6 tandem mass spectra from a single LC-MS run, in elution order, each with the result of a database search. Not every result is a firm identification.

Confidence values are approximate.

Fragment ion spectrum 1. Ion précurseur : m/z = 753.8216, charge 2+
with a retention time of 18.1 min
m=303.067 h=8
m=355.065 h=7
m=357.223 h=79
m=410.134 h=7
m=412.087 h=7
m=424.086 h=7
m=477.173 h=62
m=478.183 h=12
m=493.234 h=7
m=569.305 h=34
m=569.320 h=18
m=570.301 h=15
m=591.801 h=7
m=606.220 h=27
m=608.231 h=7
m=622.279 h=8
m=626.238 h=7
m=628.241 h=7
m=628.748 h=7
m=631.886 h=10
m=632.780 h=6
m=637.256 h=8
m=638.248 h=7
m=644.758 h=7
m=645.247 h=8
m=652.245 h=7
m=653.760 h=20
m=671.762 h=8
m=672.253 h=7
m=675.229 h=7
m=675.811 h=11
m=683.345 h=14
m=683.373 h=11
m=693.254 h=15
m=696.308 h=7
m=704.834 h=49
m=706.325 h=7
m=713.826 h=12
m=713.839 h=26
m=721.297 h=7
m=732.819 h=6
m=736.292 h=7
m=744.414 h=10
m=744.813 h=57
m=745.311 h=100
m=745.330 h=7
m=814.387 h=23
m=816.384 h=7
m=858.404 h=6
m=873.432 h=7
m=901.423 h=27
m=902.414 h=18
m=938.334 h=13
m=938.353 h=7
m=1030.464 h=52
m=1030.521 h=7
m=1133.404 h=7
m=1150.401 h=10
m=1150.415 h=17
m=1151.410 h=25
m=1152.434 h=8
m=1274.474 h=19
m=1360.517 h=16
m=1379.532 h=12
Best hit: SIRPDNMSEY(+79.97)SK
Confidence in the match: almost certain
Not ruled out: none found
Molecular formula: C59H96N17O25PS | Monoisotopic mass: 1505.6222 Da
Ion assignments: 357.223 [b3], 477.173 [y3], 569.305 [b5], 606.220 [y4], 628.241 [b10-H2O 2+], 628.748 [b10-NH3 2+], 637.256 [b10 2+], 644.758 [y10-H2O 2+], 645.247 [y10-NH3 2+], 653.760 [y10 2+], 671.762 [b11-H2O 2+], 672.253 [b11-NH3 2+], 675.229 [y5-H2O], 683.345 [b6], 693.254 [y5], 704.834 [precursor-H3PO4 2+], 744.813 [precursor-H2O 2+], 745.311 [precursor-NH3 2+], 814.387 [b7], 873.432 [a8], 901.423 [b8], 938.334 [y7], 1030.464 [b9], 1133.404 [y9-NH3], 1150.415 [y9], 1360.517 [b11]

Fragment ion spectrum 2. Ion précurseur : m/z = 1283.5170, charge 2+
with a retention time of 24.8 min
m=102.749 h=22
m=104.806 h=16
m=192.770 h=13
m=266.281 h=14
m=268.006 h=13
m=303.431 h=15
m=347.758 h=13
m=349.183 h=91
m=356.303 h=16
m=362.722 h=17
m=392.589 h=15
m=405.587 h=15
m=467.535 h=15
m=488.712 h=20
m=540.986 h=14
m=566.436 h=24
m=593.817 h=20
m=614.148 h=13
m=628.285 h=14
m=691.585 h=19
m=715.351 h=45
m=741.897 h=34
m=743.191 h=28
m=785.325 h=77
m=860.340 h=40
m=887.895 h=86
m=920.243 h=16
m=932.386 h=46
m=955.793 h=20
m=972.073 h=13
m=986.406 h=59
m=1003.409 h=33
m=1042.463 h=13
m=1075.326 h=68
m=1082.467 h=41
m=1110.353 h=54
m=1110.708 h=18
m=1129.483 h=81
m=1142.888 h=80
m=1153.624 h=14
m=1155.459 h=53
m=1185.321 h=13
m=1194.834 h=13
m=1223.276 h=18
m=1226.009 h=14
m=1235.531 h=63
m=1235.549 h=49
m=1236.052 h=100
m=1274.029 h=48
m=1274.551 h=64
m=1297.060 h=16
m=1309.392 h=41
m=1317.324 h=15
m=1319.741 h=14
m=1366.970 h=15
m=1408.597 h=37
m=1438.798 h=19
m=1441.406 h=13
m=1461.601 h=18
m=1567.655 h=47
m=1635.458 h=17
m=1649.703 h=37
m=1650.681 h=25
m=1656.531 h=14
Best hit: AADSQNSGEGNTGAAESSFSQEVS(+79.97)R
Confidence in the match: about even
Not ruled out: none found
Ion assignments: 785.325 [y6], 860.340 [b9], 932.386 [y7], 1649.703 [y15]

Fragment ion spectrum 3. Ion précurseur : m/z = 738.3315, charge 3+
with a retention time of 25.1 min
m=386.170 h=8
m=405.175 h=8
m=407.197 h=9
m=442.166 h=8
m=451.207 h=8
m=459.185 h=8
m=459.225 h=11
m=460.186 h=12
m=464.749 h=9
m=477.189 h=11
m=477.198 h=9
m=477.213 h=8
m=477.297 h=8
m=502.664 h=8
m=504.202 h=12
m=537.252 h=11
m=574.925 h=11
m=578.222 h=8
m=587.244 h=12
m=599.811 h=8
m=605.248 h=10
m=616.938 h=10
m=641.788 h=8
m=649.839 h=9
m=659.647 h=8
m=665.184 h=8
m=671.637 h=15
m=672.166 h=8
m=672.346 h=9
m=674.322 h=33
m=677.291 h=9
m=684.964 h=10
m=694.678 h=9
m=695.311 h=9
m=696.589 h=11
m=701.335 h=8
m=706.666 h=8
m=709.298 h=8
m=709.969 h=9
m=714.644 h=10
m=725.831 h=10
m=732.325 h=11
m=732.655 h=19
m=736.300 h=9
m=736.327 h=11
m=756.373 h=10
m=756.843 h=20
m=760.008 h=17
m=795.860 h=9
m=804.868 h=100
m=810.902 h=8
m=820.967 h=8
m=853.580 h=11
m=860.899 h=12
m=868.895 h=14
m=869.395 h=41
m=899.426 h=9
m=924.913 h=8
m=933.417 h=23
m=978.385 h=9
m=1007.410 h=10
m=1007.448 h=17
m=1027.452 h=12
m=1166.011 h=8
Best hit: EAFEQPQTSSTPPRDLDS(+79.97)K
Confidence in the match: more likely than not
Not ruled out: EAFEQPQTSST(+79.97)PPRDLDSK (less likely)
Positional isomers that this scan does not fully resolve.
Ion assignments (top candidate): 405.175 [internal-FEQ], 459.185 [b4-H2O], 477.198 [b4], 587.244 [b5-H2O], 641.788 [y11 2+], 671.637 [y17 3+], 695.311 [y18 3+], 732.325 [precursor-H2O 3+], 732.655 [precursor-NH3 3+], 795.860 [y14-H2O 2+], 804.868 [y14 2+], 868.895 [y15 2+], 933.417 [y16 2+], 1007.448 [y8]

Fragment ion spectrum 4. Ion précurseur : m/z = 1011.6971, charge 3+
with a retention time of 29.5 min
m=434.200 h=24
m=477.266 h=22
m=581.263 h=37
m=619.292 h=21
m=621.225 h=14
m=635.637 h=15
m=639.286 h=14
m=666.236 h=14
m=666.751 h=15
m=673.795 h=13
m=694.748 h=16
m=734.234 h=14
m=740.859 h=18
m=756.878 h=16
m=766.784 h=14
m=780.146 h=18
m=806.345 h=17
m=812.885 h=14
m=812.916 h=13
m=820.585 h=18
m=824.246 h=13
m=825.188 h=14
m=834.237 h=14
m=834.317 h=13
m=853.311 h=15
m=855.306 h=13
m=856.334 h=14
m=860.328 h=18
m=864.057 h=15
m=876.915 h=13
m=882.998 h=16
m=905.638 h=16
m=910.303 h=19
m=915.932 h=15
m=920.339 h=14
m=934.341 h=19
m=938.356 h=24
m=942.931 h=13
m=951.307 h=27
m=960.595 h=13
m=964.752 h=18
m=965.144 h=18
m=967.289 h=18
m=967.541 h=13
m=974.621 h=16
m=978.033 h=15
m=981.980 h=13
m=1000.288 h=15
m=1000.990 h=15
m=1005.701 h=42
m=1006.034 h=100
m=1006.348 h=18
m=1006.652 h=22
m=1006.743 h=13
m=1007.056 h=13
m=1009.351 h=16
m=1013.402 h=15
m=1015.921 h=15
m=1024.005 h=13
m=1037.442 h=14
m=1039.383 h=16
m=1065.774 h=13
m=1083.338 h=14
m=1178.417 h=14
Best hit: RGAYGGGYGGY(+79.97)DDYNGYNDGY(+79.97)GFGSDR
Confidence in the match: less likely
Not ruled out: RGAYGGGYGGYDDY(+79.97)NGYNDGY(+79.97)GFGSDR (less likely); RGAYGGGYGGYDDYNGY(+79.97)NDGY(+79.97)GFGSDR (less likely); RGAYGGGY(+79.97)GGYDDYNGYNDGY(+79.97)GFGSDR (less likely)
Positional isomers that this scan does not fully resolve.
Ion assignments (top candidate): 434.200 [y4], 581.263 [y5], 619.292 [b7], 766.784 [b14 2+], 920.339 [y8-H2O], 938.356 [y8], 1005.701 [precursor-H2O 3+], 1006.034 [precursor-NH3 3+], 1039.383 [b19-H2O 2+]

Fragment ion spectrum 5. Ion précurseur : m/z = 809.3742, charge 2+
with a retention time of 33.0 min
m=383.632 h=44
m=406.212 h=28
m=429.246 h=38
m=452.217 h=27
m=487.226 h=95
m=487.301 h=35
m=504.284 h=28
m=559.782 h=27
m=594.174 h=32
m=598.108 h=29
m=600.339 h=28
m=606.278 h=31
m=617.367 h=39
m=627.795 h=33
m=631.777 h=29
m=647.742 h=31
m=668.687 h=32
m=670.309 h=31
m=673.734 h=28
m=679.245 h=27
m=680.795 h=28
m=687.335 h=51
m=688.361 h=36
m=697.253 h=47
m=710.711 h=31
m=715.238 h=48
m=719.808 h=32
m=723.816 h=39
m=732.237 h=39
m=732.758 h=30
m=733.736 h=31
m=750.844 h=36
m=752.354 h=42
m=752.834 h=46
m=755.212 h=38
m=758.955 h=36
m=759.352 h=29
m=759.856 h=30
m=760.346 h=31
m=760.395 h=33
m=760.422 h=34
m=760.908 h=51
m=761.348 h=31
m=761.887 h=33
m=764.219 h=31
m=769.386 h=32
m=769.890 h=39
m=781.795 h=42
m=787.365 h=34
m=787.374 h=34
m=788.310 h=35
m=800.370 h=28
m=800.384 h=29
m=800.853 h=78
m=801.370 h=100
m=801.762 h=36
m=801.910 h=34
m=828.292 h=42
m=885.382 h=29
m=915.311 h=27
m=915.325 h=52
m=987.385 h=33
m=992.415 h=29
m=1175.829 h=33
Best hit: TRNDVFY(+79.97)LQPER
Confidence in the match: highly likely
Not ruled out: none found
Molecular formula: C68H105N20O24P | Monoisotopic mass: 1616.7348 Da | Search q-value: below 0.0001
Ion assignments: 487.226 [b4], 680.795 [y10 2+], 760.395 [precursor-H3PO4 2+], 800.370 [precursor-H2O 2+], 800.853 [precursor-NH3 2+], 885.382 [y6]

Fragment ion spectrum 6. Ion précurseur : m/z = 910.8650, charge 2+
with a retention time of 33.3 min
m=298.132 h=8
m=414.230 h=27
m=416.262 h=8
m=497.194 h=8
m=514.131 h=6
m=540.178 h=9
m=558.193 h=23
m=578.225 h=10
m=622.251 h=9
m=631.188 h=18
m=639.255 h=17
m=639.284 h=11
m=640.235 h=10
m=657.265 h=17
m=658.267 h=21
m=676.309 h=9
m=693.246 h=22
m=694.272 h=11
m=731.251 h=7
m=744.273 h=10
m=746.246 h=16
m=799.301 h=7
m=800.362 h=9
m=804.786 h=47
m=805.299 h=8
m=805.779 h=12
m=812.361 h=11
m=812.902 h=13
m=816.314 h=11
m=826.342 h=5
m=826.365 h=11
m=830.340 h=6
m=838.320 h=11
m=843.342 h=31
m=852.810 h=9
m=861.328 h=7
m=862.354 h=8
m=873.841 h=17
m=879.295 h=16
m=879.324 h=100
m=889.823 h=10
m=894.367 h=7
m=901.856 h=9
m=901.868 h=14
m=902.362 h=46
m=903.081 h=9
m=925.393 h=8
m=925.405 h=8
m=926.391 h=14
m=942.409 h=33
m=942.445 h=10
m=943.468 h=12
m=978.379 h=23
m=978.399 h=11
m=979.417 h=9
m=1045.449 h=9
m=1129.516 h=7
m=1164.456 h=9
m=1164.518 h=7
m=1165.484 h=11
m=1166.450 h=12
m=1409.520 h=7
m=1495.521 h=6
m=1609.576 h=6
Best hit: VLNSY(+79.97)WVGEDSTY(+79.97)K
Confidence in the match: highly likely
Not ruled out: none found
Molecular formula: C76H111N17O31P2 | Monoisotopic mass: 1819.7107 Da
Ion assignments: 414.230 [b4], 558.193 [internal-LNSY(+79.97)], 578.225 [y4], 631.188 [internal-NSY(+79.97)W], 639.255 [b5-H2O], 640.235 [b5-NH3], 657.265 [b5], 693.246 [y5], 804.786 [y12 2+], 843.342 [b6], 852.810 [y13-NH3 2+], 861.328 [y13 2+], 879.324 [y7], 901.856 [precursor-H2O 2+], 902.362 [precursor-NH3 2+], 925.393 [b7-NH3], 942.409 [b7], 978.379 [y8], 1164.456 [y9]

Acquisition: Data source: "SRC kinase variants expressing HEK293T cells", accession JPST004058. In terms of species, the sample is from Homo sapiens. Recorded for this sample: strain: HEK293T; material: cell lysate; extract: TiO2 phosphopeptide enrichment. The proteins were cleaved with trypsin.